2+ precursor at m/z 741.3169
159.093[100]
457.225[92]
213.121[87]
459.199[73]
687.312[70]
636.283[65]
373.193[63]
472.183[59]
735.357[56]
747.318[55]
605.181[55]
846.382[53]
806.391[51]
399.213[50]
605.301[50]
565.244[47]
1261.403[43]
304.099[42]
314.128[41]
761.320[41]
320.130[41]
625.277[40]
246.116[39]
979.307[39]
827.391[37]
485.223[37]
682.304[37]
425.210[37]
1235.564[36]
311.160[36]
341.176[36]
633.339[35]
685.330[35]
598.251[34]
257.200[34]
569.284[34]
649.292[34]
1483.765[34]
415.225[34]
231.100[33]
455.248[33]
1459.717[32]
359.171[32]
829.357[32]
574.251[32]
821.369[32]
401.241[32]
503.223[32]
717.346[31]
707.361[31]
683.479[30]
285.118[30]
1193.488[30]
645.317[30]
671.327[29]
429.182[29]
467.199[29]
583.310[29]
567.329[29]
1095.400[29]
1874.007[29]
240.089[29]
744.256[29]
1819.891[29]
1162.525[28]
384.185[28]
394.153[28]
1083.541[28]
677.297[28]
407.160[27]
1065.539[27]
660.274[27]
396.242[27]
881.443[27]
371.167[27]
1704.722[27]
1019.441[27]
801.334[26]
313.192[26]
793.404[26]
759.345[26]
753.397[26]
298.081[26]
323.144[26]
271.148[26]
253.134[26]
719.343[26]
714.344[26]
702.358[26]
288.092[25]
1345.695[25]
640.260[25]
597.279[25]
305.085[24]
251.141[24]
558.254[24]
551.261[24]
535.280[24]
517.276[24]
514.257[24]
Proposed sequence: unidentified
Neutral mass: 1480.619 Da

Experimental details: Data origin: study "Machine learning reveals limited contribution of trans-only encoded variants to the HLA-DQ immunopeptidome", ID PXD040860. Species of origin: Homo sapiens. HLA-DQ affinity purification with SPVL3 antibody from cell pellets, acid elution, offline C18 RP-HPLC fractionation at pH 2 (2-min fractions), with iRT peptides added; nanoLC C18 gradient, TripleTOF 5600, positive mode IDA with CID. Sample details: run type: fraction series; strain: IHW09090; material: HLA-homozygous B lymphoblastoid cells; medium: RPMI with 15% fetal bovine serum and sodium pyruvate; extract: HLA-DQ-bound peptides (SPVL3 antibody affinity eluate); fraction: RP-HPLC fraction 21. The spectra come from peptides that were not subjected to protease digestion. Run on TripleTOF 5600.